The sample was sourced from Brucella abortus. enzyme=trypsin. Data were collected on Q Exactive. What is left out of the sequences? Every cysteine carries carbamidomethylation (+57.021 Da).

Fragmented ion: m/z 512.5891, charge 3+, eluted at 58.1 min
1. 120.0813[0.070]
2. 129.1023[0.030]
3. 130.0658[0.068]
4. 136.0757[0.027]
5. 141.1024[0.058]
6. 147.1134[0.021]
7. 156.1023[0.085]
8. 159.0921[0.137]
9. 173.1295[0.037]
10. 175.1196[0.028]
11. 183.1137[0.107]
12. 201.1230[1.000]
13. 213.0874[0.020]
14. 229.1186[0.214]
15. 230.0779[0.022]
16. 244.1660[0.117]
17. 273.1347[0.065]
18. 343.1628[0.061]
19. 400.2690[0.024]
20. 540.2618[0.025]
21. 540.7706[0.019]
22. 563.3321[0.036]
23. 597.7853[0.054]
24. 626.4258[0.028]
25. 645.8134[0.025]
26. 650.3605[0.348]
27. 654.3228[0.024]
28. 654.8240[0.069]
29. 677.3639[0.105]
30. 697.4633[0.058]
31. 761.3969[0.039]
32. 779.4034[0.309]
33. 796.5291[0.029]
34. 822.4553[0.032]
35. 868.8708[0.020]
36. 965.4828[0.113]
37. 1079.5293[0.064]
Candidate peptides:
- DILDNWESYRPK 0.99
Theoretical neutral mass: 1534.7416 Da | Error: +2.5 ppm | Share of listed intensity explained: 75% | Cleavages seen: 10 of 11 | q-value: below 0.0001 | From protein: Glutamate synthase [NADPH] large chain (gltB, Q57A29)
Peak annotations: [(201.1230, "a2"), (650.3605, "y5"), (779.4034, "y6"), (229.1186, "b2"), (159.0921, "immonium W"), (244.1660, "y2"), (965.4828, "y7"), (1079.5293, "y8"), (343.1628, "internal-LDN"), (597.7853, "y9^2"), (761.3969, "y6-H2O"), (563.3321, "y4"), (129.1023, "y1-H2O"), (136.0757, "immonium Y"), (645.8134, "y10-NH3^2"), (540.2618, "y8^2"), (654.3228, "y10^2"), (400.2690, "y3"), (230.0779, "internal-DN"), (147.1134, "y1")]